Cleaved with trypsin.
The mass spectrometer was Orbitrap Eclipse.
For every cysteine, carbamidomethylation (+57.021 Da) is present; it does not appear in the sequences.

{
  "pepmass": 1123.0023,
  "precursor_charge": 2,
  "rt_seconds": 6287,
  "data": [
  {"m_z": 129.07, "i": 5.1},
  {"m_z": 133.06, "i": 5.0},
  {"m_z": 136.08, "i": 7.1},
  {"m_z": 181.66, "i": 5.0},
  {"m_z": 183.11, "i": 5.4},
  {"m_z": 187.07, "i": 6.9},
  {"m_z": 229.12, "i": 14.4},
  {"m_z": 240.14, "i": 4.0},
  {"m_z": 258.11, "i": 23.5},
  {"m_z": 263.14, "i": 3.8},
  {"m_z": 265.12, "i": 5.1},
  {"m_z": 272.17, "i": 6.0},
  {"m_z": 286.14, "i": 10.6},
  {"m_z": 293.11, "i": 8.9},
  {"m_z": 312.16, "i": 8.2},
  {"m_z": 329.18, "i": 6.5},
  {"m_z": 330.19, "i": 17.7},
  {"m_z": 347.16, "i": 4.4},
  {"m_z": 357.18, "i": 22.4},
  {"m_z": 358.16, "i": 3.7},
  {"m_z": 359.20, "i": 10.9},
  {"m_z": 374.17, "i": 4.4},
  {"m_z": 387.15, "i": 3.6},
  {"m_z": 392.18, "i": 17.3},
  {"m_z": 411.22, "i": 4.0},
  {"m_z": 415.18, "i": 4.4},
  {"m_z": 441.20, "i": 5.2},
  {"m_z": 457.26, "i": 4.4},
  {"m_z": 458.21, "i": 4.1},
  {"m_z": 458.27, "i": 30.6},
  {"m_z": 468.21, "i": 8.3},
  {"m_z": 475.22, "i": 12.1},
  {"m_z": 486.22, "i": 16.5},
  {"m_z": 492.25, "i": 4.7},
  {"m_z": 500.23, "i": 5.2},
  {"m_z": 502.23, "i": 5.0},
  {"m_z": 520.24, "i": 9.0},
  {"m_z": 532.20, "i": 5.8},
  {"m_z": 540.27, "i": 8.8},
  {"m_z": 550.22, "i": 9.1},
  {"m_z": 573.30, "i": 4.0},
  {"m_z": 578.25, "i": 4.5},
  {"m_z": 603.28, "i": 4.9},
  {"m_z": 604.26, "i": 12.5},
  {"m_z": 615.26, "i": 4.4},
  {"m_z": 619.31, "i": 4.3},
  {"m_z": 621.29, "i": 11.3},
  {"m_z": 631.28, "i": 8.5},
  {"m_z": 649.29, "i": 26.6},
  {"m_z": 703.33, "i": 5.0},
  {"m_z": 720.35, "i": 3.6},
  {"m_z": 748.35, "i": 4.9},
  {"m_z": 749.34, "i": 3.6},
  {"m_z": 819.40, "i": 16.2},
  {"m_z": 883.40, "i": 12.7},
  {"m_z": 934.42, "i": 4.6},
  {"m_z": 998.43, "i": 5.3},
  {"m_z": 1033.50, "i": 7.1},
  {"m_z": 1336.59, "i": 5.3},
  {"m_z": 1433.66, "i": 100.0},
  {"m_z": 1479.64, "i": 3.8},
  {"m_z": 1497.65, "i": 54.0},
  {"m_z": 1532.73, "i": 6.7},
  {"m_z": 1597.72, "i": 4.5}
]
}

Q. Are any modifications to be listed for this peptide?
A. Yes, it bears oxidation on M15.

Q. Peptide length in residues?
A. Its length is 20 residues.

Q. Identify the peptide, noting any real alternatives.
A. AGEVEYVPSSEVDYM(+15.99)DVSPR - 99%

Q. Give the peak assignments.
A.
mz,ion
129.07,b2
136.08,imm Y
258.11,b3
272.17,y2
286.14,internal GEV
329.18,a4
357.18,b4
358.16,internal EVE
359.20,y3
392.18,internal VEY
415.18,internal GEVE
458.27,y4
468.21,b5-H2O
486.22,b5
573.30,y5
615.26,internal PSSEVD
621.29,a6
631.28,b6-H2O
649.29,b6
720.35,a7
748.35,b7
819.40,y7-CH4SO
883.40,y7
998.43,y8
1033.50,y9-CH4SO
1433.66,y13-CH4SO
1479.64,y13-H2O
1497.65,y13
1532.73,y14-CH4SO

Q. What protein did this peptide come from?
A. DNA-directed RNA polymerase subunit beta (rpoB, P9WGY9), residues 565 to 584.

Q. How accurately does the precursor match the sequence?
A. By calculation the m/z is 1123.0019, which means an error of +0.4 ppm.

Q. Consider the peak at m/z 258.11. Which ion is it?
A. Peak m/z 258.11 -> b3: the first 3 residues (AGE), charge 1+.

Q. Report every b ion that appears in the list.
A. b2, b3, b4, b5, b6 and b7.